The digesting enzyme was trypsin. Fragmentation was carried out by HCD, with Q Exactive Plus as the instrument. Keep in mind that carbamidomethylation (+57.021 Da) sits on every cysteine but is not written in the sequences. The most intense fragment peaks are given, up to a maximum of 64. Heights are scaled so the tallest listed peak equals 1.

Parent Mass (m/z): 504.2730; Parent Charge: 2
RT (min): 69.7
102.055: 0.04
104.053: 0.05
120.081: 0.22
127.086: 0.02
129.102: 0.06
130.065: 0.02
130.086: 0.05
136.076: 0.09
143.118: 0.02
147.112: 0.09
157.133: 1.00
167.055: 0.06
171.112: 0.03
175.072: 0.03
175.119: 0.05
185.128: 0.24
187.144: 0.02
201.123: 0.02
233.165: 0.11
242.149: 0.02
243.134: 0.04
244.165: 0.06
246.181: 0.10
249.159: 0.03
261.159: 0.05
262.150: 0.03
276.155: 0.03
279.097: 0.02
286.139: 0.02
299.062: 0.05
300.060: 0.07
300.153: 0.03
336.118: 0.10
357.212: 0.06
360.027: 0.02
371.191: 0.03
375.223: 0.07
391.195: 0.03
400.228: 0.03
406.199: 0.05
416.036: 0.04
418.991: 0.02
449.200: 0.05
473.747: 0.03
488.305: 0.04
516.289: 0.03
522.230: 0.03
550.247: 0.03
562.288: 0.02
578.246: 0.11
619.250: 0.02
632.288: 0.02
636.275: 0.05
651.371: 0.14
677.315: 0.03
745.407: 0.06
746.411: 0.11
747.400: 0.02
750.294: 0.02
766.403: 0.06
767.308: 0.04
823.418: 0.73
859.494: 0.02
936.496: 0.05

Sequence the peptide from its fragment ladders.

Converting the precursor at m/z 504.2730 (2+) to neutral mass gives 1006.531 Da.

For the y series, read from the C-terminus and start from water plus a proton (19.018):
y1 147.112: +128.094 = K
y2 246.181: +99.069 = V
y3 375.223: +129.042 = tentatively E
y4 488.305: +113.082 = L/I
y5 651.371: +163.066 = Y
y6 766.403: +115.032 = D
y7 823.418: +57.015 = G
y8 936.496: +113.078 = L/I
Remainder from the last y ion to MH+: 71.04 = A

b ladder, starting at 1.007 for a proton, read from the N-terminus:
b2 185.128: +184.121 = perhaps A + L/I (order unknown)
b3 242.149: +57.021 = G

Reading, N- to C-terminus: ALGDYL{129.042}VK (unresolved stretches are given as masses). L is written for L/I.

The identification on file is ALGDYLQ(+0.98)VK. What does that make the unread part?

129.042 Da is Q(+0.98), whose residues add up to 129.043.
Peptide mass: 1006.534 Da (calculated).

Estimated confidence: 0.99
Peak assignments:
- 157.13: a2
- 823.42: y7
- 185.13: b2
- 651.37: y5
- 246.18: y2
- 336.12: int. GDY
- 147.11: y1
- 136.08: immonium Y
- 375.22: y3
- 357.21: y3-H2O
- 129.10: y1-H2O
- 766.40: y6
- 449.20: int. LGDY
- 130.09: y1-NH3
- 406.20: int. YLQ(+0.98)
- 936.50: y8
- 488.31: y4
- 243.13: int. LQ(+0.98)
- 171.11: int. LG
- 286.14: int. LGD
- 242.15: b3
- 143.12: int. LG-CO
- 279.10: int. DY